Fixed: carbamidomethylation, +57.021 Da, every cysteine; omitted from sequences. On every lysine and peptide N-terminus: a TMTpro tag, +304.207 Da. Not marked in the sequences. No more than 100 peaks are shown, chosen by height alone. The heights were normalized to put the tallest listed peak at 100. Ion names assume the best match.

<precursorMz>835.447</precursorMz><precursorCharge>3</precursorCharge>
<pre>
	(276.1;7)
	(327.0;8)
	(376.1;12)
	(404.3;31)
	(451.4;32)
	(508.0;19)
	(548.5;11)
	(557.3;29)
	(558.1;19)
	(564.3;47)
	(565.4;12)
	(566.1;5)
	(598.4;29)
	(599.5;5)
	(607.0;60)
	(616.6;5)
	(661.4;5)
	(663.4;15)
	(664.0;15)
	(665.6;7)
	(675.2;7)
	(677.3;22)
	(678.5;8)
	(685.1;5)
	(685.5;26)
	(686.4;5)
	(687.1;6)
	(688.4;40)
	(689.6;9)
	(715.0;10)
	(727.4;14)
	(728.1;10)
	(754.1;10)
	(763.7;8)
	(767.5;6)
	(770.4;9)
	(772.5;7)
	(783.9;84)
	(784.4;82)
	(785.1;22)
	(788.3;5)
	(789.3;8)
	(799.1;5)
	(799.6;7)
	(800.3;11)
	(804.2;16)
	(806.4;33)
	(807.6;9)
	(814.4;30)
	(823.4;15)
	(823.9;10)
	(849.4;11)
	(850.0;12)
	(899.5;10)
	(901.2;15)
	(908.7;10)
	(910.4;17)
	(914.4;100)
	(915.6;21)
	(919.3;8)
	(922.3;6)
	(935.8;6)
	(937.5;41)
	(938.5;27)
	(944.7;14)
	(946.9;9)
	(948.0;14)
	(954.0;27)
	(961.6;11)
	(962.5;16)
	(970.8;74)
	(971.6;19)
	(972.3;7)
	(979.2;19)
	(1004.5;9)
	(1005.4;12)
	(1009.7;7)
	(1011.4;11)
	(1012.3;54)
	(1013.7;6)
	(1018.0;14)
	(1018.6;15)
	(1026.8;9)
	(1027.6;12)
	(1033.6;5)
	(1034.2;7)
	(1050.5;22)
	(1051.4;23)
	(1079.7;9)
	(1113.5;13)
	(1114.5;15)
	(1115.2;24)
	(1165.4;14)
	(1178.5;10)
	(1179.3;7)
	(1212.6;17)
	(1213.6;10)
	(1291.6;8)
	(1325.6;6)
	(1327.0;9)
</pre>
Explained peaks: 276.1 = y2+, 404.3 = y4+, 564.3 = y5+, 677.3 = y6+, 806.4 = y7+, 937.5 = y8+, 1050.5 = y9+, 1291.6 = y11+, 908.7 = y16++, 688.4 = b4+, 899.5 = b6+, 607.0 = b9++, 1325.6 = b10+, 663.4 = b10++, 727.4 = b11++, 783.9 = b12++, 849.4 = b13++, 914.4 = b14++, 970.8 = b15++, 1165.4 = b19++, 788.3 = y7-H2O+, 789.3 = y7-NH3+, 919.3 = y8-H2O+, 767.5 = b5-H2O+, 961.6 = b15-H2O++, 565.4 = y5+ iso1, 678.5 = y6+ iso1, 938.5 = y8+ iso1
Likeliest peptide: AAQLPNDVVLQIMELCGATR selected as M+1
P(correct): 0.55
Alternatives: AAQLPNDVVLQ[+0.9840]IMELCGATR (0.20); AAQLPN[+0.9840]DVVLQIMELCGATR (0.10); another sequence or form (0.15)
Protein: RalBP1-associated Eps domain-containing protein 1 (Reps1, O54916)
Observed mass: 2503.319 Da (M+1 peak)

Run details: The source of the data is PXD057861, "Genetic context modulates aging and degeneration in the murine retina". The sample material stems from Mus musculus. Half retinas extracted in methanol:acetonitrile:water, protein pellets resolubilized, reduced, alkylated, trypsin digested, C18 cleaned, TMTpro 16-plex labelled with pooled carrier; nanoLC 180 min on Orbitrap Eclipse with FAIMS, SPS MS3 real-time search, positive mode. Sample conditions: material: retina; mixed conditions: nine mouse strains at 4, 12 and 18 months, both sexes, plus pooled carrier channel. The digesting enzyme was trypsin. Acquired on Orbitrap Eclipse with CID. Fragment m/z values are accurate only to about 0.5.